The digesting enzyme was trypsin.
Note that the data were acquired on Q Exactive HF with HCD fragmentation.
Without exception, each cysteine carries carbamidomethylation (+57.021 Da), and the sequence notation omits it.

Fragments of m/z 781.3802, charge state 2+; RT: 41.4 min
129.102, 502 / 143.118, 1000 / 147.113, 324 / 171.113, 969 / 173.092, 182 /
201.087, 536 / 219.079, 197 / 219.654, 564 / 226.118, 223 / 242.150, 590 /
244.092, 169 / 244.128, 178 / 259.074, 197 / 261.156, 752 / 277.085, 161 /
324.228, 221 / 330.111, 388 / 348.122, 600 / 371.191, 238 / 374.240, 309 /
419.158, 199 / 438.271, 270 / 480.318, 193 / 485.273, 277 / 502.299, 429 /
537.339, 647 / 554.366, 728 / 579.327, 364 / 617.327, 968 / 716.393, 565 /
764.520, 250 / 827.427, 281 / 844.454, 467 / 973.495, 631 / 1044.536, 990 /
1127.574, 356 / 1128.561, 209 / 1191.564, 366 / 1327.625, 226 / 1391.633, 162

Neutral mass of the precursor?
Mass (neutral) 1560.746 Da, computed as (m/z − 1.00728) × 2.

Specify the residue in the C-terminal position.
Residue: lysine (K).

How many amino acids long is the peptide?
14 amino acid residues.

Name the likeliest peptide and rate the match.
AVAEM(ox)AEQVDQLNK
Probability: 99%

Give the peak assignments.
y1-H2O = 129.102; a2 = 143.118; y1 = 147.113; b2 = 171.113; internal AE-CO = 173.092; internal AE = 201.087; internal M(ox)A = 219.079; b3 = 242.150; internal DQ = 244.092; y2-NH3 = 244.128; internal EM(ox)-H2O = 259.074; y2 = 261.156; internal EM(ox) = 277.085; internal AEM(ox)-H2O = 330.111; internal AEM(ox) = 348.122; b4 = 371.191; y3 = 374.240; internal AEM(ox)A = 419.158; y4-NH3 = 485.273; y4 = 502.299; y5 = 617.327; y6 = 716.393; y7-NH3 = 827.427; y7 = 844.454; y8 = 973.495; y9 = 1044.536; y10-CH4SO = 1127.574; y10 = 1191.564; y12 = 1391.633